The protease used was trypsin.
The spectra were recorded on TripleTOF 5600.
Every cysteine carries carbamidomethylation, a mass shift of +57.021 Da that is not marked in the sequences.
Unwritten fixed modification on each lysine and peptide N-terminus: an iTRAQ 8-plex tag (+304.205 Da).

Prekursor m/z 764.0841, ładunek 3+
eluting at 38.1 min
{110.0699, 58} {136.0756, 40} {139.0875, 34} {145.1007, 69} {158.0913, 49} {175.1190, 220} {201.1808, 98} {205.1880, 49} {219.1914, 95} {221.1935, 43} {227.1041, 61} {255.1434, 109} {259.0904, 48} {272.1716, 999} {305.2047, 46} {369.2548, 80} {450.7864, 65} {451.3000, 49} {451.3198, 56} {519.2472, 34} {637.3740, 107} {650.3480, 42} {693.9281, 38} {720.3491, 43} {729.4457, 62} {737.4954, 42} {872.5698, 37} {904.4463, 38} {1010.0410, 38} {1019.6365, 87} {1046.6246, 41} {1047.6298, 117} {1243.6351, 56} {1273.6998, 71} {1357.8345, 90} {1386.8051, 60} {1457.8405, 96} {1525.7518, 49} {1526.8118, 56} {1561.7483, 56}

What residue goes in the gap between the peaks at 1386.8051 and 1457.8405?
The separation is 71.0354, consistent with alanine (A) at residue mass 71.0371.

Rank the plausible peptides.
KYFPELAIGFEDPR 0.99

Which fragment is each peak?
175.1190 y1+, 272.1716 y2+, 904.4463 y8+, 1243.6351 y11+, 737.4954 b1+, 369.2548 b1++, 450.7864 b2++, 1047.6298 b3+, 637.3740 b5++, 1386.8051 b6+, 693.9281 b6++, 1457.8405 b7+, 729.4457 b7++, 1010.0410 b12++, 158.0913 y1-NH3+, 255.1434 y2-NH3+, 872.5698 a2+, 1019.6365 a3+, 136.0756 Y immonium

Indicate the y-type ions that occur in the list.
y1, y2, y8 and y11.